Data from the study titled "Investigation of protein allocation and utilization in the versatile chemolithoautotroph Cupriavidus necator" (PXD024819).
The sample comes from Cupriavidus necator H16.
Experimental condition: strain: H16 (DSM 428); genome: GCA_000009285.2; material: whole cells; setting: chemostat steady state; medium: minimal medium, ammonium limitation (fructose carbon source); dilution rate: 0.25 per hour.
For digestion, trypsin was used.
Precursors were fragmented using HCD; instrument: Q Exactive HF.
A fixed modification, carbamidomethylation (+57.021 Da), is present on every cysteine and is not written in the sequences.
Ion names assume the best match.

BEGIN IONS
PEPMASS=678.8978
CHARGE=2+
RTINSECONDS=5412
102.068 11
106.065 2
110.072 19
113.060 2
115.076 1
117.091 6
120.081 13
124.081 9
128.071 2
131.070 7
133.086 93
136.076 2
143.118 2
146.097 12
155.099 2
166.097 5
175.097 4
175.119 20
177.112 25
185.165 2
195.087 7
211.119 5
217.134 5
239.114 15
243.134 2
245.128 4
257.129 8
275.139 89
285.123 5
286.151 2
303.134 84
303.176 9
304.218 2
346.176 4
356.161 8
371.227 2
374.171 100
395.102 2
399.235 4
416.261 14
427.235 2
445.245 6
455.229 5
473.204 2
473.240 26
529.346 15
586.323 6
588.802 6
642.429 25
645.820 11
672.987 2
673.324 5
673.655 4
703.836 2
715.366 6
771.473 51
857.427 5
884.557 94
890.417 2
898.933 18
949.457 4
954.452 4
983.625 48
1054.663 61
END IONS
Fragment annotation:
  175.12 y_1
  303.18 y_2
  416.26 y_3
  529.35 y_4
  642.43 y_5
  771.47 y_6
  884.56 y_7
  983.63 y_8
  1054.66 y_9
  303.13 b_2
  374.17 b_3
  473.24 b_4
  586.32 b_5
  715.37 b_6
  286.15 y_2-NH3
  399.24 y_3-NH3
  285.12 b_2-H2O
  356.16 b_3-H2O
  455.23 b_4-H2O
  128.07 a_1
  275.14 a_2
  346.18 a_3
  445.25 a_4
  243.13 internal LE
  120.08 imm(F)
Likeliest peptide: (+26.02)-EFAVLELLLQR
Posterior probability: 0.85
Also possible: other (0.15)
Modifications: an acetaldehyde adduct on the N-terminus; Monoisotopic mass: 1355.7813 Da; Precursor mass error: -0.2 ppm; Taxon: Cupriavidus necator; Stretches of unproven order: E1-F2